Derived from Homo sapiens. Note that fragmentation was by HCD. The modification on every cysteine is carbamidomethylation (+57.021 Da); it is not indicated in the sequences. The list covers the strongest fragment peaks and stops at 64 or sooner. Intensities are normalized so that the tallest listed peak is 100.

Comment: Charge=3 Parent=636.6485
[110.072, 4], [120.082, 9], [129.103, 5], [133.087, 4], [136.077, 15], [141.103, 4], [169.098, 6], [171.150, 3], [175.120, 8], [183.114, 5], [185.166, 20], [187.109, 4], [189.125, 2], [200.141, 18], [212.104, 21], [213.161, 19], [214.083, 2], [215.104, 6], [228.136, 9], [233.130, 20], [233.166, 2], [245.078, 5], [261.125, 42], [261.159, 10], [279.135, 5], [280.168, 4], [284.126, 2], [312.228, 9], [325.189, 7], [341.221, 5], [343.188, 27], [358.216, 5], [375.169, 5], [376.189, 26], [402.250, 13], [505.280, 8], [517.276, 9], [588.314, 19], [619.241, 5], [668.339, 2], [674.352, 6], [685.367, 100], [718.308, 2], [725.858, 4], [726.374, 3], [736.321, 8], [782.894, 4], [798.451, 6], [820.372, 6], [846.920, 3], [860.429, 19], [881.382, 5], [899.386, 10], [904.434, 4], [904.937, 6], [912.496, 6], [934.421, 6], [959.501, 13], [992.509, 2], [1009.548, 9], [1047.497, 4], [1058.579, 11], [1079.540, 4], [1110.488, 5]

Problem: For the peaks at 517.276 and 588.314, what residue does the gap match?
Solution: The peaks are 71.038 apart, matching alanine (A) with residue mass 71.037.

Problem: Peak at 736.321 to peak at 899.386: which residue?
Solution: The distance between the peaks is 163.065, which fits the residue mass of tyrosine (Y), 163.063.

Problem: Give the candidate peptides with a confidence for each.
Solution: SSGFEEVYPNLPADVQR
How sure: 0.99

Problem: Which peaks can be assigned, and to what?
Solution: 175.120 = y1+, 402.250 = y3+, 517.276 = y4+, 588.314 = y5+, 685.367 = y6+, 343.188 = y6++, 798.451 = y7+, 912.496 = y8+, 1009.548 = y9+, 505.280 = y9++, 736.321 = b7+, 899.386 = b8+, 1110.488 = b10+, 668.339 = y6-NH3+, 214.083 = b3-H2O+, 619.241 = b6-H2O+, 718.308 = b7-H2O+, 881.382 = b8-H2O+, 141.103 = internal PA-CO, 169.098 = internal PA, 187.109 = internal DV-CO, 200.141 = internal NL-CO, 212.104 = internal PN, 215.104 = internal DV, 228.136 = internal NL, 233.130 = internal YP-CO, 261.125 = internal YP, 284.126 = internal PAD, 325.189 = internal PNL, 375.169 = internal YPN, 120.082 = imm F, 136.077 = imm Y

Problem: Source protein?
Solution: Ran-binding protein 6 (RANBP6, O60518), residues 79 to 95.

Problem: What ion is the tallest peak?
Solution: It is y6+ at m/z 685.367: the last 6 residues (PADVQR), charge 1+.

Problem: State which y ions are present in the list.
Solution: y1, y3, y4, y5, y6, y7, y8 and y9.

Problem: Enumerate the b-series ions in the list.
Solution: b7, b8 and b10.